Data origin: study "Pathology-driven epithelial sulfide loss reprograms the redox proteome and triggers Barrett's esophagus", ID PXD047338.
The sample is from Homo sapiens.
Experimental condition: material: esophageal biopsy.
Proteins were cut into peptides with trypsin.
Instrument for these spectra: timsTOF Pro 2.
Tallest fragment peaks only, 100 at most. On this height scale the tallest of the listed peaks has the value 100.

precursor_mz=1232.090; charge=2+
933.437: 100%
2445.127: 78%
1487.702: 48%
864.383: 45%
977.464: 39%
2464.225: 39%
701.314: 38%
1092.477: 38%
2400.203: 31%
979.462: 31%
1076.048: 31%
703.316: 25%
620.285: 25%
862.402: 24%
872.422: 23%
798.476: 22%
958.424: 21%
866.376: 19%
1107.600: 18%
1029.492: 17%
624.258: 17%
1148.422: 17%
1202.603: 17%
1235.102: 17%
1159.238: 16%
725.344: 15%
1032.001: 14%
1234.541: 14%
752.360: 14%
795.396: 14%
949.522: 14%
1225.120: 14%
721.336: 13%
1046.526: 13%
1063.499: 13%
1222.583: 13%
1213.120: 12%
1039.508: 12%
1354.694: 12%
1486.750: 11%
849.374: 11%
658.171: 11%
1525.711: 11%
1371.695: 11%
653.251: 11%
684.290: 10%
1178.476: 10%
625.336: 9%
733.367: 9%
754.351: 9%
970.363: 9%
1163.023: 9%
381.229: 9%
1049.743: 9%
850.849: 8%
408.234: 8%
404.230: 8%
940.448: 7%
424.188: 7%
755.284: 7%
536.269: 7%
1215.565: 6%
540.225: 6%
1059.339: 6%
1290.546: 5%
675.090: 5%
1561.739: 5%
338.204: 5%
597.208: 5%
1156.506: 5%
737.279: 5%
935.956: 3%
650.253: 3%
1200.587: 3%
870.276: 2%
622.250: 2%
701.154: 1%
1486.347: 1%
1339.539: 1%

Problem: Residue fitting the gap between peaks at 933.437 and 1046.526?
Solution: The step is 113.089; leucine or isoleucine (L/I) has residue mass 113.084 and matches it.

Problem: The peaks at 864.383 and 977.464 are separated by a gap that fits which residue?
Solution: The gap is 113.081, which matches leucine or isoleucine (L/I), residue mass 113.084.

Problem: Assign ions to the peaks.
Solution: y5+ = 620.285, y6+ = 733.367, y7+ = 862.402, y8+ = 933.437, y9+ = 1046.526, y12+ = 1371.695, y13+ = 1486.750, y18++ = 1063.499, b3+ = 338.204, b6+ = 701.314, b7+ = 864.383, b8+ = 977.464, b9+ = 1092.477, y9-NH3+ = 1029.492, y12-NH3+ = 1354.694, b5-H2O+ = 536.269, b6-NH3+ = 684.290, int. M[Oxidation]YI = 424.188

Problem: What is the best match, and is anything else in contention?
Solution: [Gln->pyro-Glu]-QILSEM[Oxidation]YIDPDLLAELSEEQK
Conf.: 0.99
Other contenders: none found

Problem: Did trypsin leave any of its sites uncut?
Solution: The peptide contains none.

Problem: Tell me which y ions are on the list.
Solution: y5, y6, y7, y8, y9, y12, y13 and y18.